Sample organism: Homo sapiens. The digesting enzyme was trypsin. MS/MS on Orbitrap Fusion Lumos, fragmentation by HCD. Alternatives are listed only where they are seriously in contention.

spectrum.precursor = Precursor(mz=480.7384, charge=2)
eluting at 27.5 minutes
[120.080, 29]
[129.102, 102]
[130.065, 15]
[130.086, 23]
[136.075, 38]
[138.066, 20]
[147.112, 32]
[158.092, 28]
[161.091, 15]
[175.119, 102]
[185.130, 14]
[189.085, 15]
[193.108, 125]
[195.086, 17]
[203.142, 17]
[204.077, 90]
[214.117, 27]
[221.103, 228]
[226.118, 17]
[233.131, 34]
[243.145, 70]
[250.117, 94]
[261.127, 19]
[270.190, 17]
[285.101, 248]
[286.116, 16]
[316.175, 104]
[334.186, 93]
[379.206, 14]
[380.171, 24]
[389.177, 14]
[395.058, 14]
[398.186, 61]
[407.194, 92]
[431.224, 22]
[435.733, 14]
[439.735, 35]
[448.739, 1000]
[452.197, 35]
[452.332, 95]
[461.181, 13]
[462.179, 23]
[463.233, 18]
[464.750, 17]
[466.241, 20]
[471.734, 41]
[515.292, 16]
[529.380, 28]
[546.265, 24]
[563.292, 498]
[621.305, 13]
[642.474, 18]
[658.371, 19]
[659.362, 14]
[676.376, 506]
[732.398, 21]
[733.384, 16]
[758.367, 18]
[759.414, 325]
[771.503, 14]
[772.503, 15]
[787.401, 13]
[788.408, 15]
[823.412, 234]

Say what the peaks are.
120.080 [F immonium] | 158.092 [y1-NH3+] | 175.119 [y1+] | 221.103 [b2-CH4SO+] | 285.101 [b2+] | 334.186 [b3-CH4SO+] | 379.206 [y3+] | 380.171 [b3-H2O+] | 398.186 [b3+] | 448.739 [parent-CH4SO++] | 466.241 [y4+] | 471.734 [parent-H2O++] | 546.265 [y5-NH3+] | 563.292 [y5+] | 658.371 [y6-H2O+] | 676.376 [y6+] | 759.414 [y7-CH4SO+] | 823.412 [y7+]

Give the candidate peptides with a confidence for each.
1. HM(ox)LPSGFR (confident)

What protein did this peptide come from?
Large ribosomal subunit protein eL32 (RPL32, P62910), residues 68 to 75.

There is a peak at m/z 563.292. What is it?
The peak at m/z 563.292 belongs to y5+, i.e. the last 5 residues (PSGFR), charge 1+.

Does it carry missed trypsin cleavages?
There are none.